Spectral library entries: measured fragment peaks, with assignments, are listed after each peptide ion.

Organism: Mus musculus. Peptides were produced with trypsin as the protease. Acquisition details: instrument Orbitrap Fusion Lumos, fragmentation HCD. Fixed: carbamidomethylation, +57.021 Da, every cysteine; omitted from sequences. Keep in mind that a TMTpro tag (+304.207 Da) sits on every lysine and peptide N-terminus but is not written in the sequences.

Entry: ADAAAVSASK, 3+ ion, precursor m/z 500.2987
110.07|9
158.09|11
159.11|13
175.12|100
175.13|4
178.26|34
185.11|7
187.11|5
210.03|6
213.10|8
230.17|6
231.10|12
240.13|7
272.18|6
298.19|48
300.17|9
317.18|10
326.19|38
344.02|5
344.17|8
352.70|5
361.20|13
370.19|13
418.30|5
439.25|18
451.32|24 (y1)
457.26|18
458.28|7
471.98|7
483.27|35
491.28|10 (b2)
538.35|42 (y2)
562.32|18 (b3)
609.39|13 (y3)
633.35|55 (b4)
696.42|16 (y4)
698.42|16
703.39|4
704.39|60 (b5)
813.45|5
Confidence: 0.99

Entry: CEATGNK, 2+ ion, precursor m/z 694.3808
175.12|14
178.05|18
178.26|22
178.27|8
210.03|17
230.17|36
232.18|21
272.17|87
305.21|29 (tag ion)
323.22|12
388.29|15
451.32|32 (y1)
465.25|19 (b1)
547.21|25
565.36|9 (y2)
566.30|10 (a2)
594.29|27 (b2)
622.38|39 (y3)
637.34|9
662.32|8
662.39|8
665.33|29 (b3)
685.87|9 (p-17^2+)
723.43|30 (y4)
766.37|26 (b4)
794.47|23 (y5)
823.40|8 (b5)
923.52|12 (y6)
937.43|21 (b6)
955.45|10
1052.46|15
1083.55|13
1156.58|7
1158.58|12
1209.61|9
1210.59|15
1212.60|13
1227.61|100
1232.68|15
1233.63|45
Confidence: 0.99

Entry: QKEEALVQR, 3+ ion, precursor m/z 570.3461
158.09|11 (y1-17)
175.12|59 (y1)
178.26|34
210.03|16
229.13|30
230.17|16
246.16|78
297.15|8
305.21|15 (tag ion)
322.19|88
323.23|9
325.14|24
388.29|10
451.27|8
451.32|12
561.32|10
561.81|19
562.33|12 (b4^2+)
564.67|9 (p-17^3+)
586.37|11 (y5)
597.85|22 (b5^2+)
654.39|20 (b6^2+)
703.93|8 (b7^2+)
715.41|11 (y6)
740.43|12
767.94|15
774.95|67
776.45|92
776.95|100
779.40|10
801.44|9
818.47|88
979.61|11
1388.75|22
1390.75|9
1392.77|11
1394.77|24
1396.78|22
1398.78|15
1400.78|21
Confidence: 0.99